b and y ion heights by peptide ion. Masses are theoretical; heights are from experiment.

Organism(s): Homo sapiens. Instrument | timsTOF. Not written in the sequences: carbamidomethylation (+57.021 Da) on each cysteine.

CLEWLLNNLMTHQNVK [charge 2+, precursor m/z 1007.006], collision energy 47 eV
488.283 58 y4
702.328 69 b5
857.430 100 y7
929.455 60 b7
970.514 69 y8
1156.582 41 b9
1311.684 42 y11

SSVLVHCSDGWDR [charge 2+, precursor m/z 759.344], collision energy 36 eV
274.140 88 b3
387.224 93 b4
486.292 57 b5
533.247 100 y4
623.351 24 b6
648.274 68 y5
735.306 52 y6
783.382 45 b7
870.414 26 b8
895.336 32 y7
985.441 37 b9
1032.395 37 y8
1131.464 22 y9
1244.548 34 y10
1343.568 40 b12

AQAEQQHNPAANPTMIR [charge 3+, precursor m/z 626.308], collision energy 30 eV
366.197 81 y6++
400.183 46 b4
419.243 26 y3
485.761 63 y9++
502.731 30 b9++
520.291 32 y4
528.241 15 b5
538.249 25 b10++
573.768 45 b11++
611.311 58 y11++
617.344 38 y5
675.341 31 y12++
731.387 40 y6
739.370 37 y13++
793.359 19 b7
802.424 61 y7
803.891 54 y14++
839.410 100 y15++
873.461 31 y8
907.402 47 b8
970.514 43 y9
1075.492 32 b10
1084.557 50 y10
1146.529 33 b11
1221.616 16 y11

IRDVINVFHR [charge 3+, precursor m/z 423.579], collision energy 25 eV
299.190 75 b5++
312.178 59 y2
336.682 100 y5++
385.219 65 b3
459.246 67 y3
484.288 81 b4
558.315 86 y4
597.372 55 b5
672.358 57 y5
711.415 75 b6
810.483 40 b7

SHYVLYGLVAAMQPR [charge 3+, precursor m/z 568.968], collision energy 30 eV
272.172 12 y2
388.162 13 b3
400.230 16 y3
410.703 16 b7++
467.245 13 b8++
487.230 33 b4
516.779 4 b9++
531.271 44 y4
600.314 34 b5
602.308 100 y5
673.345 83 y6
763.377 12 b6
772.413 10 y7
820.399 68 b7
885.497 7 y8
933.483 24 b8
942.519 6 y9
1032.551 9 b9